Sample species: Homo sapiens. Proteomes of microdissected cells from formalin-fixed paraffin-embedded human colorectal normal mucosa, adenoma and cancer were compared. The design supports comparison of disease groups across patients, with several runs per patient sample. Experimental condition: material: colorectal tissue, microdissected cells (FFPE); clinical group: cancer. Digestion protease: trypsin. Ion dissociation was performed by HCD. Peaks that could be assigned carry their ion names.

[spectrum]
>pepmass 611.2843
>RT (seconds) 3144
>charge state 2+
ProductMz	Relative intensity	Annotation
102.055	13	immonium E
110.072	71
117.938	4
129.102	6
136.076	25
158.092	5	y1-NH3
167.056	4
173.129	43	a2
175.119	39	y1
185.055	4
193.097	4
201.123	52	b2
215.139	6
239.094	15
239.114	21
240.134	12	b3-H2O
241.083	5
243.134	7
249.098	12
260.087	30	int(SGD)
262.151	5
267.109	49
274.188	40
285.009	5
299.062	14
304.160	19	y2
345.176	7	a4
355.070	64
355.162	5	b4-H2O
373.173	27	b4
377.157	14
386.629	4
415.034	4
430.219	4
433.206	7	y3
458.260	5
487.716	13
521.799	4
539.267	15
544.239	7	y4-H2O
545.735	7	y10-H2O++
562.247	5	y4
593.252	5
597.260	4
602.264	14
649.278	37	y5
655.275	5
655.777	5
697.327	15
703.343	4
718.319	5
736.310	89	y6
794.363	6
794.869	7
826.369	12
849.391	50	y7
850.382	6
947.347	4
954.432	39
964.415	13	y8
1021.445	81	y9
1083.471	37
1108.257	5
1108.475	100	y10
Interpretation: ISGDLSSEEER [very strong]
Mods: none; Elemental formula: C48H80N14O23; Monoisotopic mass: 1220.5521 Da; Precursor mass error: +1.6 ppm; Cleavages seen: 10 of 10; From protein: Bromodomain and WD repeat-containing protein 1 (BRWD1, Q9NSI6); Location: 413-423; Residues whose order the peaks leave open: none